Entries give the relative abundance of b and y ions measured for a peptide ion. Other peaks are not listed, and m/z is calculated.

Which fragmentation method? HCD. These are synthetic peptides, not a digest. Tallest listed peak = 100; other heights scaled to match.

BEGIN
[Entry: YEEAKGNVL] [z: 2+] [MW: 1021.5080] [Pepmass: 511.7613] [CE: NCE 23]
• 132.1019 → 24 "y1"
• 231.1703 → 5 "y2"
• 293.1132 → 69 "b2"
• 396.6798 → 5 "b7++"
• 402.2347 → 1 "y4"
• 422.1558 → 9 "b3"
• 430.2296 → 2 "y8++"
• 446.2140 → 25 "b8++"
• 493.1929 → 5 "b4"
• 530.3297 → 7 "y5"
• 601.3668 → 19 "y6"
• 621.2878 → 2 "b5"
• 730.4094 → 100 "y7"
• 792.3522 → 22 "b7"
• 859.4520 → 25 "y8"
• 891.4207 → 40 "b8"
END

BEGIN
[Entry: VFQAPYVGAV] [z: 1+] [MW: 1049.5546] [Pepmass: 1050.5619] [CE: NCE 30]
• 189.1234 → 11 "y2"
• 247.1441 → 18 "b2"
• 345.2133 → 26 "y4"
• 375.2027 → 62 "b3"
• 446.2398 → 38 "b4"
• 605.3293 → 100 "y6"
• 676.3665 → 18 "y7"
• 706.3559 → 22 "b6"
• 805.4243 → 15 "b7"
END

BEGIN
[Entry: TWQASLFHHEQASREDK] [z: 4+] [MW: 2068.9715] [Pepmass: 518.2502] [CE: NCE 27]
• 147.1128 → 20 "y1"
• 262.1397 → 8 "y2"
• 288.1343 → 88 "b2"
• 416.1928 → 8 "b3"
• 461.8849 → 8 "y11+++"
• 481.7305 → 8 "y8++"
• 499.5795 → 8 "y12+++"
• 528.5902 → 28 "y13+++"
• 550.2599 → 28 "y9++"
• 552.2692 → 100 "y14+++"
• 594.9554 → 72 "y15+++"
• 618.7894 → 24 "y10++"
• 619.2911 → 16 "b10++"
• 656.9819 → 8 "y16+++"
• 692.3237 → 28 "y11++"
• 748.8657 → 12 "y12++"
• 792.3817 → 28 "y13++"
• 827.9003 → 16 "y14++"
END

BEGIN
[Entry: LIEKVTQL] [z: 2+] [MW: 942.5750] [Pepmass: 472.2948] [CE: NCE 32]
• 132.1019 → 39 "y1"
• 227.1754 → 53 "b2"
• 260.1605 → 14 "y2"
• 356.2180 → 8 "b3"
• 361.2082 → 21 "y3"
• 415.7527 → 3 "y7++"
• 460.2766 → 6 "y4"
• 484.3130 → 6 "b4"
• 583.3813 → 19 "b5"
• 588.3715 → 23 "y5"
• 684.4291 → 12 "b6"
• 717.4141 → 100 "y6"
• 812.4876 → 11 "b7"
• 830.4982 → 26 "y7"
END

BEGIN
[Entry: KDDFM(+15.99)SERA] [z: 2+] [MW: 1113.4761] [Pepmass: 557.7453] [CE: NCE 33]
• 244.1292 → 96 "b2"
• 246.1561 → 56 "y2"
• 359.1561 → 100 "b3"
• 375.1987 → 19 "y3"
• 378.6709 → 7 "y6++"
• 462.2307 → 93 "y4"
• 506.2245 → 22 "b4"
• 609.2661 → 48 "y5"
• 756.3345 → 63 "y6"
• 871.3615 → 44 "y7"
• 986.3884 → 56 "y8"
END

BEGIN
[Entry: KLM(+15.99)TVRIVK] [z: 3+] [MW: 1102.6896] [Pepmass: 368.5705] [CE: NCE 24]
• 147.1128 → 19 "y1"
• 246.1812 → 3 "y2"
• 358.2449 → 3 "y6++"
• 359.2653 → 2 "y3"
• 373.2231 → 12 "b6++"
• 429.7651 → 14 "b7++"
• 431.7626 → 29 "y7++"
• 479.2993 → 42 "b8++"
• 488.3046 → 100 "y8++"
• 490.2694 → 2 "b4"
• 515.3664 → 3 "y4"
• 614.4348 → 2 "y5"
• 715.4825 → 11 "y6"
• 858.5229 → 1 "b7"
• 862.5179 → 2 "y7"
END